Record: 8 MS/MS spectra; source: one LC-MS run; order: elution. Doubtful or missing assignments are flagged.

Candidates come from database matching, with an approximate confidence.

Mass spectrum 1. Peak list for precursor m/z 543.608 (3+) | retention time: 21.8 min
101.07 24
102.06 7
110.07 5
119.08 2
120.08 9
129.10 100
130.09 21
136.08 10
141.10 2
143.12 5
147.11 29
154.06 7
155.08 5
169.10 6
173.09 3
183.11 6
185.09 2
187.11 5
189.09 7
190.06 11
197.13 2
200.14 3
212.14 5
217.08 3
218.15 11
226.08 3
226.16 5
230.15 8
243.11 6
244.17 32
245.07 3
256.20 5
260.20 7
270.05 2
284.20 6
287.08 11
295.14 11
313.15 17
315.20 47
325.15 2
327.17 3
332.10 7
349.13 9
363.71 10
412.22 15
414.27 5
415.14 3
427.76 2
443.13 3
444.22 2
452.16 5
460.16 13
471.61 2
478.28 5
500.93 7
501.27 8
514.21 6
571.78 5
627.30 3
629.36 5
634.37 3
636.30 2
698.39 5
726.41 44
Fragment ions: 129.10 -> y1-H2O; 315.20 -> y3; 726.41 -> y7; 147.11 -> y1; 101.07 -> immonium Q; 130.09 -> y1-NH3; 313.15 -> int PSQ; 412.22 -> int PSQV; 460.16 -> b3; 190.06 -> a1; 218.15 -> y2; 295.14 -> int PSQ-H2O; 363.71 -> y7(2+); 332.10 -> b2; 629.36 -> y6; 478.28 -> y9(2+); 414.27 -> y4; 200.14 -> y2-H2O; 443.13 -> b3-NH3; 427.76 -> y8(2+)
Peptide call: (+57.02)-C(+57.02)NQVDTKPSQVPAK
Reliability: 0.75
Competing matches: something else [0.25]

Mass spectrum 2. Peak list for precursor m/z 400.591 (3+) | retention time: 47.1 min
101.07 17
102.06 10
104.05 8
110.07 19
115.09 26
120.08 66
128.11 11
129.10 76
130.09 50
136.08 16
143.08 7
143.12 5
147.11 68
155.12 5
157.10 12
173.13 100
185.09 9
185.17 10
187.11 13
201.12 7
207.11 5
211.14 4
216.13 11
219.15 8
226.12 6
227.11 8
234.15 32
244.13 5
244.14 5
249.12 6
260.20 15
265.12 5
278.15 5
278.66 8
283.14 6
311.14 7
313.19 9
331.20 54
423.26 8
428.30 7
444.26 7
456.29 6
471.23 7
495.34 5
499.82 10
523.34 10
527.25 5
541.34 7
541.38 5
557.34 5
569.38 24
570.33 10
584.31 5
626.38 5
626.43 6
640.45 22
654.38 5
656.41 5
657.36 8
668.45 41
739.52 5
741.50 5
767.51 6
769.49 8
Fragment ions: 173.13 -> a2; 129.10 -> y1-H2O; 147.11 -> y1; 331.20 -> y3; 130.09 -> y1-NH3; 234.15 -> y2; 157.10 -> y3-H2O(2+); 216.13 -> y2-H2O; 499.82 -> y9(2+); 313.19 -> y3-H2O; 769.49 -> b7; 201.12 -> b2; 444.26 -> b4; 456.29 -> int VSRI; 656.41 -> b6; 557.34 -> b5; 741.50 -> a7
Peptide call: TVSRIVLVPSK at M+1
Reliability: 0.99
Competing matches: -
Modified residues: none
Protein match: Sterol 26-hydroxylase, mitochondrial (Cyp27a1, Q9DBG1)

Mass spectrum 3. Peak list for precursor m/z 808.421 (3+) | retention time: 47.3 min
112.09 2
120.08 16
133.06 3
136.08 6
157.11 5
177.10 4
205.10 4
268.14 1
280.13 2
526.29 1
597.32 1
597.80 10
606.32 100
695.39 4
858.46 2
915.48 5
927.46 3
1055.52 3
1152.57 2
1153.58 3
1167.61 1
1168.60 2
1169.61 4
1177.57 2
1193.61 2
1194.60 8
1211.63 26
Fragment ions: none made
Peptide call: unidentified

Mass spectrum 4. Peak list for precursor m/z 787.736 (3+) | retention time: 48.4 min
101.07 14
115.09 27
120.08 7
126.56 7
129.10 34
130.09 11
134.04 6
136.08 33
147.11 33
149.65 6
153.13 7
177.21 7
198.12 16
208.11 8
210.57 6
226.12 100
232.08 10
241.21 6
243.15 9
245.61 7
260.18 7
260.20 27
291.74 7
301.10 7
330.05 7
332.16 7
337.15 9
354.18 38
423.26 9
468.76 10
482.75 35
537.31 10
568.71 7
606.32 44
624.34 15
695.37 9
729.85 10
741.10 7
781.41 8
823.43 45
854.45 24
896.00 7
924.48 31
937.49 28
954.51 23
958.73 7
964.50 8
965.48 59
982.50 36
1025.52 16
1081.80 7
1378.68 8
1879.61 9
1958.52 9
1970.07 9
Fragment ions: 226.12 -> b2; 965.48 -> b9-NH3; 823.43 -> y9; 606.32 -> y6-H2O; 354.18 -> int QPQ; 982.50 -> b9; 482.75 -> b9-H2O(2+); 129.10 -> y1-H2O; 147.11 -> y1; 136.08 -> immonium Y; 924.48 -> y10; 937.49 -> y19-H2O(2+); 260.20 -> y2; 854.45 -> b8; 954.51 -> a9; 1025.52 -> y11; 198.12 -> a2; 624.34 -> y6; 101.07 -> a1; 130.09 -> y1-NH3; 537.31 -> y5; 695.37 -> y7; 423.26 -> y3; 1378.68 -> y14; 781.41 -> parent-H2O(3+); 964.50 -> b9-H2O; 208.11 -> b2-H2O
Peptide call: QPSRITNGQPQQTTGAASGGYIK at M+1
Reliability: 0.98
Competing matches: -
Modified residues: none
Protein match: Synaptosomal-associated protein 23 (Snap23, O09044)

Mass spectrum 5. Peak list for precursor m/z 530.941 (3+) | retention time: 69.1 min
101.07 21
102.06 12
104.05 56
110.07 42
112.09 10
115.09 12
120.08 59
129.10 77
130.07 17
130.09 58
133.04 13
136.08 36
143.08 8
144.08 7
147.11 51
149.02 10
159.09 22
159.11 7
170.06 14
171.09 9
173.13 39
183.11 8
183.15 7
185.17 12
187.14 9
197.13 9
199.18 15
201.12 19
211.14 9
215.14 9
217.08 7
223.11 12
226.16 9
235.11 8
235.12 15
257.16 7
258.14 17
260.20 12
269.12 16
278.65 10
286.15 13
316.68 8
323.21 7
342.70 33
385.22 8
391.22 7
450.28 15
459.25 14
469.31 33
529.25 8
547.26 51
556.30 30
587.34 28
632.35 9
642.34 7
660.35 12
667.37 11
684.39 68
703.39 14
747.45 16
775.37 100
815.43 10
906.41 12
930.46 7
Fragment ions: 775.37 -> b6; 129.10 -> y1-H2O; 684.39 -> y5; 120.08 -> immonium F; 130.09 -> y1-NH3; 104.05 -> immonium M; 547.26 -> b4; 147.11 -> y1; 110.07 -> immonium H; 342.70 -> y5(2+); 587.34 -> y4; 269.12 -> b2-NH3; 235.12 -> int PH; 450.28 -> y3; 286.15 -> b2; 906.41 -> b7; 660.35 -> b5; 102.06 -> a1; 667.37 -> y5-NH3; 112.09 -> immonium R-NH3; 815.43 -> y6; 632.35 -> a5; 529.25 -> b4-H2O; 930.46 -> y7; 391.22 -> int PHR; 642.34 -> b5-H2O
Peptide call: ERFNIDMPHRFK at M+1
Reliability: 0.99
Competing matches: -
Modified residues: none
Protein match: Protein kinase C delta type (Prkcd, P28867)

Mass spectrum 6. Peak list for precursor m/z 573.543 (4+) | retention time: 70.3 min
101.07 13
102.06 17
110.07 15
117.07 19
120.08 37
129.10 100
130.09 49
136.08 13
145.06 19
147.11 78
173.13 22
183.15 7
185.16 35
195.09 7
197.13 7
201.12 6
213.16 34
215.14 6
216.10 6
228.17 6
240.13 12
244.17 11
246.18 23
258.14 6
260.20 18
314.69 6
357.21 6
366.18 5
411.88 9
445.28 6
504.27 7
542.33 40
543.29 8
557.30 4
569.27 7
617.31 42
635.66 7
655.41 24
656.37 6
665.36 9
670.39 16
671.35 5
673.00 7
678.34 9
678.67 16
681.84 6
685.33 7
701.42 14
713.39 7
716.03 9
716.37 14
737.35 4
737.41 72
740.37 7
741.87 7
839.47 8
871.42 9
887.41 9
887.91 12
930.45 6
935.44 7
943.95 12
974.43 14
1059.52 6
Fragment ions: 129.10 -> y1-H2O; 147.11 -> y1; 130.09 -> y1-NH3; 617.31 -> y11(2+); 120.08 -> immonium F; 117.07 -> a2; 145.06 -> b2; 260.20 -> y2; 102.06 -> immonium E; 678.67 -> y18(3+)+i; 716.37 -> y19(3+)+i; 101.07 -> immonium Q; 240.13 -> b3-H2O; 411.88 -> y11(3+); 716.03 -> y19(3+); 665.36 -> y6; 678.34 -> y18(3+); 543.29 -> b5; 504.27 -> y9(2+); 569.27 -> int PERAD; 713.39 -> b7; 681.84 -> y12(2+); 656.37 -> b6; 258.14 -> b3; 357.21 -> y3-NH3; 737.35 -> y13-NH3(2+)
Peptide call: GSLERLGSQEPERADFGSNIK at M+1
Reliability: 0.99
Competing matches: -
Modified residues: none
Protein match: Remodeling and spacing factor 1 (Rsf1, E9PWW9)

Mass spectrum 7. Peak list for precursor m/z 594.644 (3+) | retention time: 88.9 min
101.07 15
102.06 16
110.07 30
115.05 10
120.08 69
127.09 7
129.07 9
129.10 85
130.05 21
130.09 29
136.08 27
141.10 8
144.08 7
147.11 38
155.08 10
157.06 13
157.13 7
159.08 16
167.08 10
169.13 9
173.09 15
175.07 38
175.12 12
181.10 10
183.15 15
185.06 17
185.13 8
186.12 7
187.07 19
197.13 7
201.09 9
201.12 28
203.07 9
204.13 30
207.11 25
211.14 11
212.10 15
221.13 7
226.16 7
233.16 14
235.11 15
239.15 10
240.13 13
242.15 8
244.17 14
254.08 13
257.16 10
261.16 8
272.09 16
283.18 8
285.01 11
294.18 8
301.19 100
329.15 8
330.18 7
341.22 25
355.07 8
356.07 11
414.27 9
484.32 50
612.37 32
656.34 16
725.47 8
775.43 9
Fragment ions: 301.19 -> y3; 129.10 -> y1-H2O; 120.08 -> immonium F; 147.11 -> y1; 175.07 -> a2; 612.37 -> y6; 204.13 -> y2; 130.09 -> y1-NH3; 136.08 -> immonium Y; 185.06 -> b2-H2O; 102.06 -> immonium E; 272.09 -> b3-H2O; 101.07 -> immonium Q; 775.43 -> y7; 203.07 -> b2; 414.27 -> y4; 283.18 -> y3-H2O; 329.15 -> int AEQ; 186.12 -> y2-H2O
Peptide call: DSSFLAEQKYPTLPGK at M+1
Reliability: 0.90
Competing matches: -
Modified residues: none

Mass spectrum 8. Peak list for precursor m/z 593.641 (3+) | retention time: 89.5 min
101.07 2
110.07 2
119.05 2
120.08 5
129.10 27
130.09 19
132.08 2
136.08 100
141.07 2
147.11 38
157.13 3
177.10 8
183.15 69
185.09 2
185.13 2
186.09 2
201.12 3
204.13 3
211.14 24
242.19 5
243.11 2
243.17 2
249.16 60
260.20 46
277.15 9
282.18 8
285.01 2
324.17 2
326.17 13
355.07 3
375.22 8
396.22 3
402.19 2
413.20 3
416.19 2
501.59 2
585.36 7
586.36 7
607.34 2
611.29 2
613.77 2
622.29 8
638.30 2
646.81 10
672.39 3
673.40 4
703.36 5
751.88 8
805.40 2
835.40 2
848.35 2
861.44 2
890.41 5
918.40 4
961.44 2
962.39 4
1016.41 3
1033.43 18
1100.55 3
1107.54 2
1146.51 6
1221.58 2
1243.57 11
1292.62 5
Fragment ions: none made
Peptide call: unassigned

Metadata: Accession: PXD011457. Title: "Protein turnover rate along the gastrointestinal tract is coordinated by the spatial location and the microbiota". The biological material was derived from Mus musculus. Sample details: fraction: SAX fraction pH 11. Peptides were generated by digestion with trypsin. Note that fragmentation was by HCD.